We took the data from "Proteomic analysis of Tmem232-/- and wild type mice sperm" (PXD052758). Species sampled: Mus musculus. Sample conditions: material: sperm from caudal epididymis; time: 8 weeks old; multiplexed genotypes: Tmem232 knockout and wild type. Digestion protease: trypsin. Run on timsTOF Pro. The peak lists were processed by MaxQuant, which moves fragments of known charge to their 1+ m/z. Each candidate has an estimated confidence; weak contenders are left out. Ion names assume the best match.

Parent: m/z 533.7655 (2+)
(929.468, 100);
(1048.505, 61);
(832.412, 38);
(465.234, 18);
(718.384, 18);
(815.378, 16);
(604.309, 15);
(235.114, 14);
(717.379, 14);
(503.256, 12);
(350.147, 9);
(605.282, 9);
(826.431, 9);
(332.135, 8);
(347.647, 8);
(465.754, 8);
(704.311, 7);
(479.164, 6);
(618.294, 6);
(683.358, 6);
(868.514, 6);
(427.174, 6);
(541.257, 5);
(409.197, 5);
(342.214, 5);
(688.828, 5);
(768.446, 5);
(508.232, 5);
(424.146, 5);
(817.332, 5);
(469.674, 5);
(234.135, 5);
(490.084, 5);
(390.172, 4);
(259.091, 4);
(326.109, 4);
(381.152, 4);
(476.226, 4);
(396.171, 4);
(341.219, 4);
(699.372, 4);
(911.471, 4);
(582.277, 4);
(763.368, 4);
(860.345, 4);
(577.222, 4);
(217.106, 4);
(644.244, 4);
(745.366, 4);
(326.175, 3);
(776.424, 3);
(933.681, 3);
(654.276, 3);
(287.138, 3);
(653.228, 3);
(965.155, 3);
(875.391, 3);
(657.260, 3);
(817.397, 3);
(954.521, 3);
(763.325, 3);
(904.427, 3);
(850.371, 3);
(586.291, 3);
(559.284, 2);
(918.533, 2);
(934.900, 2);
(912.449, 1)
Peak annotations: 503.256 -> y4; 604.309 -> y5; 717.379 -> y6; 832.412 -> y7; 929.468 -> y8; 465.234 -> y8^2+; 350.147 -> b3; 763.368 -> b7; 287.138 -> y2-NH3; 586.291 -> y5-H2O; 699.372 -> y6-H2O; 815.378 -> y7-NH3; 911.471 -> y8-H2O; 912.449 -> y8-NH3; 217.106 -> b2-H2O; 332.135 -> b3-H2O; 745.366 -> b7-H2O; 875.391 -> b8-NH3
First choice: HPDITAQER
Estimated probability: 0.99
Alternatives: nothing close
Elemental formula: C44H71N15O16
Precursor mass error: -3.6 ppm
Matched intensity: 46%
Bonds covered: 6 of 8
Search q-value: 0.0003
Protein match: Lanosterol synthase (Lss, Q8BLN5)
Residues: 665-673
Species: Mus musculus
Residues the ladder does not order: A6-Q7, E8-R9